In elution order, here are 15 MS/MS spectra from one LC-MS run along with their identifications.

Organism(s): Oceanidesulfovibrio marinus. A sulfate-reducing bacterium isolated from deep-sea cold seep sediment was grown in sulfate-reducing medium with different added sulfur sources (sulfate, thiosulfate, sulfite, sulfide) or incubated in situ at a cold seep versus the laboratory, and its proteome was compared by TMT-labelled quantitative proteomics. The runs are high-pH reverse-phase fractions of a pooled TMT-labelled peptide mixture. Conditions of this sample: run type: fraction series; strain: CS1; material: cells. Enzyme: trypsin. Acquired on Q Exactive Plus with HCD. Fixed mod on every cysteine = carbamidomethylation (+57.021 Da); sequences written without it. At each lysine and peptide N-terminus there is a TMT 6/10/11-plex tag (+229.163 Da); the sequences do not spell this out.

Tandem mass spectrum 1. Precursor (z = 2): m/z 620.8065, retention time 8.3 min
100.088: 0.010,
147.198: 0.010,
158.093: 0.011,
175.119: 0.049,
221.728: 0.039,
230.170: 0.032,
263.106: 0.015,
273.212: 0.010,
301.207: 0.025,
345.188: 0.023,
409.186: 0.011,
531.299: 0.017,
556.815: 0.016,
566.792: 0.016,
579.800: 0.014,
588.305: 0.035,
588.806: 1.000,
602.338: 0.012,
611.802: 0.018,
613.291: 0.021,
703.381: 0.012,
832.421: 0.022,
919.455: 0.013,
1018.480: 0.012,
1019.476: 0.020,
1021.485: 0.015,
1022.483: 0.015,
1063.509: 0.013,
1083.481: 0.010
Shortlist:
1. ATEATESM[Oxidation]R | good
Annotation: y1 at 175.12, y3 at 409.19, b1 at 301.21, b3 at 531.30, b4 at 602.34, b5 at 703.38, b6 at 832.42, b7 at 919.46, y1-NH3 at 158.09, y3-CH4SO at 345.19, a1 at 273.21, precursor-CH4SO 2+ at 588.81, precursor-H2O 2+ at 611.80, whole tag at 230.17

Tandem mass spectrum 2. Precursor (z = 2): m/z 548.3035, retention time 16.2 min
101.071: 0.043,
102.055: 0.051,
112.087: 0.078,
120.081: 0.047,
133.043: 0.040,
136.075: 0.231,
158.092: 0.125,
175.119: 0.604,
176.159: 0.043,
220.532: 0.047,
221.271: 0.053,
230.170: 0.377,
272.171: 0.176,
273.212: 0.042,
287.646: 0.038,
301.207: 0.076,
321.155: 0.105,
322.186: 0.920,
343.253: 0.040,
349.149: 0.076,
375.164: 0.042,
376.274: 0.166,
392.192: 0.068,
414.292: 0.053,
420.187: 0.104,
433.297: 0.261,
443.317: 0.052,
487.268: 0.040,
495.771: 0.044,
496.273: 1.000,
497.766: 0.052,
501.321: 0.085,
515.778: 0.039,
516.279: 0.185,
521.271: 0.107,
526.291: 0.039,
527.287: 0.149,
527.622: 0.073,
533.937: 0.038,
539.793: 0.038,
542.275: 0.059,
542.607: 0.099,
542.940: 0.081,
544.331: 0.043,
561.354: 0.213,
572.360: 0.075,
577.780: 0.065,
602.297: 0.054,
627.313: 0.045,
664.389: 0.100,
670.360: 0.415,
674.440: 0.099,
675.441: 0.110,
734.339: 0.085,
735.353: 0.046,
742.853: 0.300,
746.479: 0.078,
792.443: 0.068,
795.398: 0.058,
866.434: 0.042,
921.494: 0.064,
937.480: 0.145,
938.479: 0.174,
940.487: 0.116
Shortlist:
1. ALSYQER | firm
Annotation: y1 at 175.12, y6 at 795.40, b1 at 301.21, b2 at 414.29, b3 at 501.32, b4 at 664.39, b5 at 792.44, b6 at 921.49, y1-NH3 at 158.09, a1 at 273.21, precursor-NH3 2+ at 539.79, imm Q at 101.07, imm E at 102.06, imm R-NH3 at 112.09, imm Y at 136.08, whole tag at 230.17

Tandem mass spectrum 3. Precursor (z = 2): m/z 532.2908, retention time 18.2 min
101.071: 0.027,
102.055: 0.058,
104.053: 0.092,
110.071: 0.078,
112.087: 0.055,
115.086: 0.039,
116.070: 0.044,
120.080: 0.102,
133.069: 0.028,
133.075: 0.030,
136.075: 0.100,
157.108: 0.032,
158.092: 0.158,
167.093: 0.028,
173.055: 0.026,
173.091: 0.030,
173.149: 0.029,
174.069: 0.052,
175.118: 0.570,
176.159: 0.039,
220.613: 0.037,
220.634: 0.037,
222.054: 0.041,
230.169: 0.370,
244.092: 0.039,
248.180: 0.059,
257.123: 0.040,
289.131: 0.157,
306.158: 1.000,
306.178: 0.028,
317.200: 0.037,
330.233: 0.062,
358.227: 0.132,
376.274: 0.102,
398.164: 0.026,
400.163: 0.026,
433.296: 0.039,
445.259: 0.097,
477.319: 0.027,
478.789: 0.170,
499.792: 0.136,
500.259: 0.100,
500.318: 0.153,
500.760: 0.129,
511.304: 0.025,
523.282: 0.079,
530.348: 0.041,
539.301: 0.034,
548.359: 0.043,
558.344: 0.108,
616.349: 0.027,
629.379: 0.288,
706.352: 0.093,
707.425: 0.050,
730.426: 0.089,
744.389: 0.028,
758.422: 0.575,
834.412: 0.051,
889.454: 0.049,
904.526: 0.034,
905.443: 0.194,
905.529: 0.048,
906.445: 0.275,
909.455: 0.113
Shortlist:
1. QSLAEMR | firm
Annotation: y1 at 175.12, y2 at 306.16, y6 at 706.35, b1 at 358.23, b2 at 445.26, b3 at 558.34, b4 at 629.38, b5 at 758.42, b6 at 889.45, y1-H2O at 157.11, y1-NH3 at 158.09, y2-NH3 at 289.13, a1 at 330.23, a3 at 530.35, a5 at 730.43, precursor-H2O 2+ at 523.28, imm Q at 101.07, imm E at 102.06, imm M at 104.05, imm R-NH3 at 112.09, whole tag at 230.17

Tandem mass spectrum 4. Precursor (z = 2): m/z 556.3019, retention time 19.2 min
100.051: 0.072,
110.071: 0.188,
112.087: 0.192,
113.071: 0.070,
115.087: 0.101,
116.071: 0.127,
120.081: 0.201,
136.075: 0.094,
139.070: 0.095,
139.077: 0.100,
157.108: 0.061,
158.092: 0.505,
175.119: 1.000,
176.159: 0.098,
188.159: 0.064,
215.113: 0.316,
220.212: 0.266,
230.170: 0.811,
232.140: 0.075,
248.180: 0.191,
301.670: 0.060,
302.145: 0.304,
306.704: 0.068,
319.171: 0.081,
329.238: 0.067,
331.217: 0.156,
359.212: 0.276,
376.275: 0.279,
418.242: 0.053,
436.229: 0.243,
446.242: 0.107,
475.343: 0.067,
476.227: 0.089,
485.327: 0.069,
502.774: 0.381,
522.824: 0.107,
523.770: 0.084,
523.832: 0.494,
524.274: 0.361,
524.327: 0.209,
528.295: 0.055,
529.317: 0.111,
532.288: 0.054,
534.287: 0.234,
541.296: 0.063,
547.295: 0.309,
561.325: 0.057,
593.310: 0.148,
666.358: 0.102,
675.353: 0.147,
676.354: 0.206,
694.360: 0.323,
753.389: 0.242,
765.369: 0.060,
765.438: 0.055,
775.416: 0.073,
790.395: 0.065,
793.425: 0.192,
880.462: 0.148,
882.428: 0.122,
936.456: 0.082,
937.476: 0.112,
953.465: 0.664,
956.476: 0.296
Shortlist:
1. ESFTVSGR | firm
Annotation: y1 at 175.12, y2 at 232.14, y3 at 319.17, y4 at 418.24, y6 at 666.36, y7 at 753.39, b1 at 359.21, b2 at 446.24, b3 at 593.31, b4 at 694.36, b5 at 793.43, b6 at 880.46, b7 at 937.48, y1-H2O at 157.11, y1-NH3 at 158.09, y2-NH3 at 215.11, y3-NH3 at 302.15, b4-H2O at 676.35, b5-H2O at 775.42, a1 at 331.22, a5 at 765.44, precursor-H2O 2+ at 547.30, imm R-NH3 at 112.09, imm F at 120.08, whole tag at 230.17

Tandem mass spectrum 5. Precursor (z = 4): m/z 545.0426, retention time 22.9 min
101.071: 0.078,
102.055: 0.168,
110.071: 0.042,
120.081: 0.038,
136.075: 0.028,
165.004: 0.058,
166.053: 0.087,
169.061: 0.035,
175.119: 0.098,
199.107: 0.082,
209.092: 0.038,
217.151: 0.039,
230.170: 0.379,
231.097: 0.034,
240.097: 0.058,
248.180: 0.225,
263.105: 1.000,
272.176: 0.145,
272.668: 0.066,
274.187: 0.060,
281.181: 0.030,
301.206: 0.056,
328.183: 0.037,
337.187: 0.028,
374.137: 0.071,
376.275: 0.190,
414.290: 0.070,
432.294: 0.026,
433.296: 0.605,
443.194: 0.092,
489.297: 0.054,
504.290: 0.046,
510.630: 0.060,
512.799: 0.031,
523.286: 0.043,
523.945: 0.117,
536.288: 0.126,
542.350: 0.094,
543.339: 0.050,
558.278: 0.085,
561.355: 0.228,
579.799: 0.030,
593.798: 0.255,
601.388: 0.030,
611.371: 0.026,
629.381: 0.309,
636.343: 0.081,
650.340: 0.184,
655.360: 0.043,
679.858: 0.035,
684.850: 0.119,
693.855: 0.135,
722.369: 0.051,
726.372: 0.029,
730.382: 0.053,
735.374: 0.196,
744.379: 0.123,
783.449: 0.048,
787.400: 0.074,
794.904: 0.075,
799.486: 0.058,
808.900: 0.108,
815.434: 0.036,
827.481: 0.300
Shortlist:
1. ALEEDGRDAISTEQGK | firm
Annotation: y1 at 376.28, y2 at 433.30, y2 2+ at 217.15, y3 at 561.36, y3 2+ at 281.18, b1 at 301.21, b2 at 414.29, b5 at 787.40, b8 2+ at 558.28, b9 2+ at 593.80, b10 2+ at 650.34, b11 2+ at 693.86, b12 2+ at 744.38, b13 2+ at 808.90, y3-NH3 2+ at 272.67, y4-NH3 2+ at 337.19, y8-NH3 2+ at 523.29, b11-H2O 2+ at 684.85, b12-H2O 2+ at 735.37, imm Q at 101.07, imm E at 102.06, whole tag at 230.17

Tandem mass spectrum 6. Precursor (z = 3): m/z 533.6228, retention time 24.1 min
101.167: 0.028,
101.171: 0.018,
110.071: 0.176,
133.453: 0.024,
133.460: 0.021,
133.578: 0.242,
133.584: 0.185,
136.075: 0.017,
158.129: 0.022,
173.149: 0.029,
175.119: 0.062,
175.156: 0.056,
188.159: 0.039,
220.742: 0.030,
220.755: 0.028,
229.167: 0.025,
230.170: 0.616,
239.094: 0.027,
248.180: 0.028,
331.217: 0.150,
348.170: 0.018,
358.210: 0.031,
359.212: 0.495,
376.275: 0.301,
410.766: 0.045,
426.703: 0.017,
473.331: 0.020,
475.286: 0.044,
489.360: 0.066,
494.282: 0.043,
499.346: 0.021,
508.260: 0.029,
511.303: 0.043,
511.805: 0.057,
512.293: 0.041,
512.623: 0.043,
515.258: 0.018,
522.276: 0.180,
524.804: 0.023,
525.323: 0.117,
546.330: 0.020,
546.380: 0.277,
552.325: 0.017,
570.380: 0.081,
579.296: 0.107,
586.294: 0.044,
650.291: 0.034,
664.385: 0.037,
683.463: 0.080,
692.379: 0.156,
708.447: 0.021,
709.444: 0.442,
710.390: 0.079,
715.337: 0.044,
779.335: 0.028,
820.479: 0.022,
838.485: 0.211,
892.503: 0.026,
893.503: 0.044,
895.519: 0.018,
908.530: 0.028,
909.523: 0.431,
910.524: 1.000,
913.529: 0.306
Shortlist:
1. VAVALHEAAGM[Oxidation]ER | good
Annotation: y1 at 175.12, y6 at 650.29, y7 at 779.34, b3 at 499.35, b4 at 570.38, b5 at 683.46, b6 2+ at 410.77, b7 2+ at 475.29, b9 2+ at 546.33, y5-CH4SO at 515.26, y6-CH4SO at 586.29, y7-CH4SO at 715.34, precursor-CH4SO 3+ at 512.29, imm H at 110.07, whole tag at 230.17, precursor-CH4SO 3+ M+1 at 512.62

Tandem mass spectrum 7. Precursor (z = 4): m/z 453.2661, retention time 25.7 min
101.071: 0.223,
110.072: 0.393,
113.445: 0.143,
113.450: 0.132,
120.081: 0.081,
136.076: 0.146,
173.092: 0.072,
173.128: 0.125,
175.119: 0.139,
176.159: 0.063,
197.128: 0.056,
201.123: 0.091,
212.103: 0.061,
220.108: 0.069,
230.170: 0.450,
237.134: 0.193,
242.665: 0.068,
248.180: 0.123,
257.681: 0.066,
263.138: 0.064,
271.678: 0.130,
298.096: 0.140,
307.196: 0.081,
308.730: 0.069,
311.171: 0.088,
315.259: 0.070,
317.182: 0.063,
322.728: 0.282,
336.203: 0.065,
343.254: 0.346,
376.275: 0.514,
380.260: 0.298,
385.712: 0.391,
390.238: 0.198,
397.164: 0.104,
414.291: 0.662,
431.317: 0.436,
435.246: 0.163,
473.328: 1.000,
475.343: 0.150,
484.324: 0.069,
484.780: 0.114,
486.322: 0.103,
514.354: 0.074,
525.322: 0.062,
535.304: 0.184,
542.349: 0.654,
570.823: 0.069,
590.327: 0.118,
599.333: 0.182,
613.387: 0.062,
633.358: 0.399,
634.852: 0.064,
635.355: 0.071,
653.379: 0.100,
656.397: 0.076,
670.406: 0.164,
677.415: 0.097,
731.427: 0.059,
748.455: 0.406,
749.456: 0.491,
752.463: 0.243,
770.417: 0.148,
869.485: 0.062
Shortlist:
1. LAQAGATVVHCPK | firm
Annotation: y1 at 376.28, y2 at 473.33, y3 at 633.36, y3 2+ at 317.18, y4 at 770.42, y4 2+ at 385.71, y5 at 869.49, y5 2+ at 435.25, y6 2+ at 484.78, y7 2+ at 535.30, y8 2+ at 570.82, y9 2+ at 599.33, y10 2+ at 634.85, b1 at 343.25, b2 at 414.29, b3 at 542.35, b4 at 613.39, b5 at 670.41, y9-H2O 2+ at 590.33, b3-NH3 at 525.32, b5-NH3 at 653.38, a1 at 315.26, a3 at 514.35, int. AT at 173.09, int. TV-CO at 173.13, int. TV at 201.12, int. VH at 237.13, int. HC at 298.10, int. VVH at 336.20, int. VHC at 397.16, imm Q at 101.07, imm H at 110.07, whole tag at 230.17, y10 2+ M+1 at 635.36

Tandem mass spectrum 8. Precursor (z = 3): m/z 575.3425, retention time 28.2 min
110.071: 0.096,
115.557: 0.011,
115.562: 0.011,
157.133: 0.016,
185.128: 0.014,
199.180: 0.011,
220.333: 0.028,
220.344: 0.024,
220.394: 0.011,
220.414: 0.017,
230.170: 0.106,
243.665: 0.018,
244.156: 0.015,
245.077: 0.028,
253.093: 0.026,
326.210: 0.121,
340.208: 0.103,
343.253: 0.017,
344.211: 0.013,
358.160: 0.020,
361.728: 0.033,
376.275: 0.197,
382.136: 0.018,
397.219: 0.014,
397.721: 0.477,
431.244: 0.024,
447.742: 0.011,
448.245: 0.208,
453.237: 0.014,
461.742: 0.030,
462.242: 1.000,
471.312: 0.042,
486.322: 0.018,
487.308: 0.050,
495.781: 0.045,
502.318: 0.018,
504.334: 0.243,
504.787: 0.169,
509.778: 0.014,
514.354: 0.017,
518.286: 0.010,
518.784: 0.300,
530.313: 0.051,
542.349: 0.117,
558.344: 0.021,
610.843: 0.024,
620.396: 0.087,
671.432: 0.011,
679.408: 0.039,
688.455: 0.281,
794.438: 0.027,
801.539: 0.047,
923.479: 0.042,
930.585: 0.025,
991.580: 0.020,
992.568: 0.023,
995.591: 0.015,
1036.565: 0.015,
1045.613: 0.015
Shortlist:
1. LQAHDEILAQK | firm
Annotation: y1 at 376.28, y2 at 504.33, y4 at 688.46, y5 at 801.54, y6 at 930.59, y7 at 1045.61, b1 at 343.25, b2 at 471.31, b3 at 542.35, b4 at 679.41, b4 2+ at 340.21, b5 at 794.44, b5 2+ at 397.72, b6 at 923.48, b6 2+ at 462.24, b7 at 1036.57, b7 2+ at 518.78, b9 2+ at 610.84, y2-H2O at 486.32, y2-NH3 at 487.31, y2-NH3 2+ at 244.16, y3-NH3 at 558.34, y4-NH3 at 671.43, b6-H2O 2+ at 453.24, b7-H2O 2+ at 509.78, a3 at 514.35, int. LA-CO at 157.13, int. LA at 185.13, int. DE at 245.08, int. HD at 253.09, int. DEI at 358.16, int. HDE at 382.14, imm H at 110.07, whole tag at 230.17

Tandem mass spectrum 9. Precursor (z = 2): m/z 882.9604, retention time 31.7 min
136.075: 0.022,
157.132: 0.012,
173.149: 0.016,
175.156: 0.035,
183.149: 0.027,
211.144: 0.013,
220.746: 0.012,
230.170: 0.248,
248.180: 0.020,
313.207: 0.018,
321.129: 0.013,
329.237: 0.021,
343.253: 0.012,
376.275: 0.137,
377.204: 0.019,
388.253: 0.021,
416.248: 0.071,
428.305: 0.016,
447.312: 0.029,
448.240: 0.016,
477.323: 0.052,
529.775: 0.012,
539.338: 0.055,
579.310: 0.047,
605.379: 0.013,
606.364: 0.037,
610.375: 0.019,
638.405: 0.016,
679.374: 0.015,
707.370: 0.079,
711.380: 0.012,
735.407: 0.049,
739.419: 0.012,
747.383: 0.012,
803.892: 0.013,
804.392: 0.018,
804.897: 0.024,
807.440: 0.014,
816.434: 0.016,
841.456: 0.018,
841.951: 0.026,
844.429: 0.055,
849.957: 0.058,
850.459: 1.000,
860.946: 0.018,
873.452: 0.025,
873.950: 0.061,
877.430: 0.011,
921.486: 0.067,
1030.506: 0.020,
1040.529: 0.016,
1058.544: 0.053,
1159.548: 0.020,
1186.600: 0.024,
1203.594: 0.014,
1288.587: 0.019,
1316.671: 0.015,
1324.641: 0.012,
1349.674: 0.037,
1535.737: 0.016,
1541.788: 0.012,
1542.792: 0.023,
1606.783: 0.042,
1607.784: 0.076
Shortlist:
1. WYQHWEETK | firm
Annotation: y1 at 376.28, y2 at 477.32, y3 at 606.36, y4 at 735.41, y5 at 921.49, y6 at 1058.54, y6 2+ at 529.78, y7 at 1186.60, y8 at 1349.67, b1 at 416.25, b2 at 579.31, b3 at 707.37, b4 at 844.43, b5 at 1030.51, b6 at 1159.55, b7 at 1288.59, y6-H2O at 1040.53, a1 at 388.25, a3 at 679.37, a4 at 816.43, precursor-H2O 2+ at 873.95, imm Y at 136.08, whole tag at 230.17

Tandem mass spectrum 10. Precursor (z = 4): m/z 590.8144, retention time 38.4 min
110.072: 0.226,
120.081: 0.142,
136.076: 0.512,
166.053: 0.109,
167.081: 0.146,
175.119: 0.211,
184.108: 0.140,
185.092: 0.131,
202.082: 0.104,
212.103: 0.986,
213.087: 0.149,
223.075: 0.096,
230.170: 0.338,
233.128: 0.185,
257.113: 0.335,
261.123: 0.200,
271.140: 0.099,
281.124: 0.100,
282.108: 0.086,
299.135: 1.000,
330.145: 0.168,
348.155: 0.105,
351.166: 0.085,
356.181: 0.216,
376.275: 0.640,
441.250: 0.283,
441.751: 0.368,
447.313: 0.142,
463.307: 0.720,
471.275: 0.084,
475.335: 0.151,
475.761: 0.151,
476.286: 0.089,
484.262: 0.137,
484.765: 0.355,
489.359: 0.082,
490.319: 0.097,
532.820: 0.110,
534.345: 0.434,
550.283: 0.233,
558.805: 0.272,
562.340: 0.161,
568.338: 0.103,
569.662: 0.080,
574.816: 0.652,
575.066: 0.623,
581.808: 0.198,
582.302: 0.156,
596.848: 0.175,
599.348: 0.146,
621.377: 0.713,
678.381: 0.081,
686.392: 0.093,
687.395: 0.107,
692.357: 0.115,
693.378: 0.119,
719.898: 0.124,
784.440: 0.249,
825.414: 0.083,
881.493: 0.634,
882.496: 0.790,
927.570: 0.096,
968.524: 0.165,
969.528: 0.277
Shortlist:
1. GLETIALHAGYTPDSETLSR | good
Annotation: y1 at 175.12, y4 at 476.29, y6 at 692.36, b7 at 927.57, b8 2+ at 532.82, b9 2+ at 568.34, b10 2+ at 596.85, b11 2+ at 678.38, b12-H2O 2+ at 719.90, imm H at 110.07, imm Y at 136.08, whole tag at 230.17

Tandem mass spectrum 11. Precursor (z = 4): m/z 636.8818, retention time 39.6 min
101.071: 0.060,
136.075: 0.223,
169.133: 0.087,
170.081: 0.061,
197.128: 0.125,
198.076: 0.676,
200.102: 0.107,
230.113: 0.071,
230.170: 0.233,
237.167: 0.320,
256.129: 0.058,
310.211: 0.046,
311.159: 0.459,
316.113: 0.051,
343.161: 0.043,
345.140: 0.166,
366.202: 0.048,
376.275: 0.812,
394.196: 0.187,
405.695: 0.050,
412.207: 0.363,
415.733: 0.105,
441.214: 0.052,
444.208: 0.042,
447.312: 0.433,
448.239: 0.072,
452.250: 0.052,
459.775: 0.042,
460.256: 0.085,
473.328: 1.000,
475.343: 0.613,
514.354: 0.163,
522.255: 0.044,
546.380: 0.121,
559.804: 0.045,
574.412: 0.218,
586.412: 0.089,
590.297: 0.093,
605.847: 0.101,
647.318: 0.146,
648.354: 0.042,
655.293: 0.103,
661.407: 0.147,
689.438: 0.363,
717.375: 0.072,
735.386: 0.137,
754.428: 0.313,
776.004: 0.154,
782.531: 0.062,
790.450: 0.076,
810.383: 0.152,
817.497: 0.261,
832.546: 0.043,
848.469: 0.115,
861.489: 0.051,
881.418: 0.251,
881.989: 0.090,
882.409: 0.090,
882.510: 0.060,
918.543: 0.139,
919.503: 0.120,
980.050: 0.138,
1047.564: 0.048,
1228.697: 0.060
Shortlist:
1. TSGDGYAIGVKPGTPVIPK | firm
Annotation: y1 at 376.28, y2 at 473.33, y2 2+ at 237.17, y3 at 586.41, y5 at 782.53, y11 2+ at 776.00, y12 2+ at 832.55, b4 at 590.30, b5 at 647.32, b6 at 810.38, b7 at 881.42, b11 2+ at 754.43, b14 2+ at 881.99, b16 2+ at 980.05, int. PGT at 256.13, int. PVI at 310.21, int. PGTPV at 452.25, int. GVK at 514.35, imm Y at 136.08, whole tag at 230.17

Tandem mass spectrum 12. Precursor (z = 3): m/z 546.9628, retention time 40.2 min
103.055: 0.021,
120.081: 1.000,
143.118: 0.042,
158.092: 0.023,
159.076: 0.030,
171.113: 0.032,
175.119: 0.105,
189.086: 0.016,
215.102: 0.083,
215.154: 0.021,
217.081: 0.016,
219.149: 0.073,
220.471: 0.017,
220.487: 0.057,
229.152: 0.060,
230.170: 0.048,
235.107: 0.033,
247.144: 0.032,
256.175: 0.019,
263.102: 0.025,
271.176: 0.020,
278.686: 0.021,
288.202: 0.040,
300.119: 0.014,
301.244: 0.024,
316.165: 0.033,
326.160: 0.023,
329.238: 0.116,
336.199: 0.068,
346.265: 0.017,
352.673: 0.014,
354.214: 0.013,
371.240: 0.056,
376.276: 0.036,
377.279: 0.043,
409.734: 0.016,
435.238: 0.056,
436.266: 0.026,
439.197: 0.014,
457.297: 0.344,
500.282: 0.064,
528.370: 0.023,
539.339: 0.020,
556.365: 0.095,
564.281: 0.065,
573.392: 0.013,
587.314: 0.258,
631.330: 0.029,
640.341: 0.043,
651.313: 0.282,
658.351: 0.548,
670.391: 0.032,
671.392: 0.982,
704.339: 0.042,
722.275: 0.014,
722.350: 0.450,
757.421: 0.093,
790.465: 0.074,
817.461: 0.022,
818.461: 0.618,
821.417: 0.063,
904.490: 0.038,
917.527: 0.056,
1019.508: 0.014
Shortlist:
1. VQVDFVASEM[Oxidation]LR | firm
Annotation: y1 at 175.12, y2 at 288.20, y3 at 435.24, y4 at 564.28, y5 at 651.31, y5 2+ at 326.16, y6 at 722.35, y7 at 821.42, b1 at 329.24, b2 at 457.30, b3 at 556.37, b4 at 671.39, b5 at 818.46, b6 at 917.53, y1-NH3 at 158.09, y2-NH3 at 271.18, y3-CH4SO at 371.24, y4-CH4SO at 500.28, y5-CH4SO at 587.31, y6-CH4SO at 658.35, y6-H2O at 704.34, y6-H2O 2+ at 352.67, y7-CH4SO at 757.42, y8-CH4SO at 904.49, y9-CH4SO at 1019.51, b3-NH3 at 539.34, a1 at 301.24, a3 at 528.37, a5 at 790.47, int. VA-CO at 143.12, int. AS at 159.08, int. VA at 171.11, int. SE-CO at 189.09, int. VD at 215.10, int. SE at 217.08, int. FV-CO at 219.15, int. DF-CO at 235.11, int. FV at 247.14, int. DF at 263.10, imm F at 120.08, whole tag at 230.17

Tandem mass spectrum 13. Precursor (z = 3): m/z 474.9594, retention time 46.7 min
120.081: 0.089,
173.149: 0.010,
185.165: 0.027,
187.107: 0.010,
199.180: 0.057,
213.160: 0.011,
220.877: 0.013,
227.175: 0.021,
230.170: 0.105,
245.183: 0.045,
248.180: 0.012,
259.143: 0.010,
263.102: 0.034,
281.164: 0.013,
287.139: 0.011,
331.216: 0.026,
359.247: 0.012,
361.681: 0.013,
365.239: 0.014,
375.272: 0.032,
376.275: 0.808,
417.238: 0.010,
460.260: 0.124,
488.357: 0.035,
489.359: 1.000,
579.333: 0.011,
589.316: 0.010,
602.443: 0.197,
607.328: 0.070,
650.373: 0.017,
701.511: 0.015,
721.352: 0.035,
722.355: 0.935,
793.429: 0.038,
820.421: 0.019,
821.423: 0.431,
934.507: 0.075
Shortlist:
1. TEFDVILK | firm
Annotation: y1 at 376.28, y2 at 489.36, y2 2+ at 245.18, y3 at 602.44, y4 at 701.51, b1 at 331.22, b2 at 460.26, b3 at 607.33, b4 at 722.36, b5 at 821.42, b6 at 934.51, y1-NH3 at 359.25, b3-H2O at 589.32, a3 at 579.33, a5 at 793.43, int. VI-CO at 185.17, int. IL-CO at 199.18, int. VI at 213.16, int. IL at 227.18, int. FD at 263.10, imm F at 120.08, whole tag at 230.17

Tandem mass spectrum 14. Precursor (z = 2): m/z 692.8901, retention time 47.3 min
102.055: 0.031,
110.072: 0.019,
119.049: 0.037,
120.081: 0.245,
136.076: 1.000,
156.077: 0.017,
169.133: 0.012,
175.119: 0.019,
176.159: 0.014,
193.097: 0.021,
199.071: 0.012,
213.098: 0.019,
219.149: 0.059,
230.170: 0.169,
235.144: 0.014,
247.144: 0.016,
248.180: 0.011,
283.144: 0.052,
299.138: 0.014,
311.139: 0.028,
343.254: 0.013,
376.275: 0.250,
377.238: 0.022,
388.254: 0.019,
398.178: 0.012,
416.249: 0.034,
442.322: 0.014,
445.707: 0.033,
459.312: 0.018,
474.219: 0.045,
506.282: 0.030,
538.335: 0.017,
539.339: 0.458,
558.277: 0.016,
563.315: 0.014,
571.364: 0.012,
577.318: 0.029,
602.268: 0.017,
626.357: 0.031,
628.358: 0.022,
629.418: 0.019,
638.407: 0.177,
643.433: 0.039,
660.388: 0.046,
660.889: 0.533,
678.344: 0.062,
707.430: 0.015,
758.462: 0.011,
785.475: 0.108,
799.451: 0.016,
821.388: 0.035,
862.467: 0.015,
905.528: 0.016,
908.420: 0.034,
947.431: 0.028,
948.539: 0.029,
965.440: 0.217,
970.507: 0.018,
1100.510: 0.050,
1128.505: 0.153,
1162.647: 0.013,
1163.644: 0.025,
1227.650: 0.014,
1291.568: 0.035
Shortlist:
1. WFDALM[Oxidation]K | good
Annotation: y1 at 376.28, y4 at 707.43, b1 at 416.25, b2 at 563.32, b3 at 678.34, b5 at 862.47, y2-CH4SO at 459.31, y2-NH3 at 506.28, y4-CH4SO at 643.43, y5-CH4SO at 758.46, y6-CH4SO at 905.53, a1 at 388.25, precursor-CH4SO 2+ at 660.89, imm F at 120.08, whole tag at 230.17
Apparently also in the isolation window: FEADESGYYFVYK/3 at m/z 692.68, with y2 at 539.34, b3 at 577.32, y3 at 638.41, y4 at 785.48, b5 at 821.39, b6 at 908.42, y5 at 948.54, b7 at 965.44, b8 at 1128.51, b9 at 1291.57

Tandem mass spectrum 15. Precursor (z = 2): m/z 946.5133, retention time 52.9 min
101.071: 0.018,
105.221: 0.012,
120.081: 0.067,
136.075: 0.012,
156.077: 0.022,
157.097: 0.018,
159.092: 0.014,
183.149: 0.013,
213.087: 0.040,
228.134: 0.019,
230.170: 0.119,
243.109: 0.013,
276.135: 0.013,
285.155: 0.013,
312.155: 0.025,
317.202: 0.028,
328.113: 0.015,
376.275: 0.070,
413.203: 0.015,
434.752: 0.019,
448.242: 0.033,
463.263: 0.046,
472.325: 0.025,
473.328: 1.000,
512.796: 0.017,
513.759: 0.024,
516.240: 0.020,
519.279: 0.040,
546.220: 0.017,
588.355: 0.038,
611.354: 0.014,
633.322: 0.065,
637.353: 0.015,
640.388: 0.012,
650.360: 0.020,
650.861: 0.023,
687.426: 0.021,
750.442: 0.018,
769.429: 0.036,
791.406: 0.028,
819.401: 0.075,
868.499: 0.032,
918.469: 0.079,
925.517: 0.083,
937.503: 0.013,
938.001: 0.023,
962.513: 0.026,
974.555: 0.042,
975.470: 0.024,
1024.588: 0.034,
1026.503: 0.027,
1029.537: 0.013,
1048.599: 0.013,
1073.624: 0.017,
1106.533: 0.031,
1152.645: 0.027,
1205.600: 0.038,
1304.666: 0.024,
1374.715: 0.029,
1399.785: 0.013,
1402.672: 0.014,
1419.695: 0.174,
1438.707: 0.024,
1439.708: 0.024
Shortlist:
1. SMANWVGMVVDPK | firm
Annotation: y1 at 376.28, y2 at 473.33, y3 at 588.36, y4 at 687.43, y7 at 974.56, y8 at 1073.62, b1 at 317.20, b2 at 448.24, b3 at 519.28, b4 at 633.32, b5 at 819.40, b6 at 918.47, b8 at 1106.53, b9 at 1205.60, b10 at 1304.67, b11 at 1419.70, b11-NH3 at 1402.67, a5 at 791.41, precursor-H2O 2+ at 937.50, precursor-NH3 2+ at 938.00, int. VG at 157.10, int. DP at 213.09, int. VDP at 312.16, imm W at 159.09, whole tag at 230.17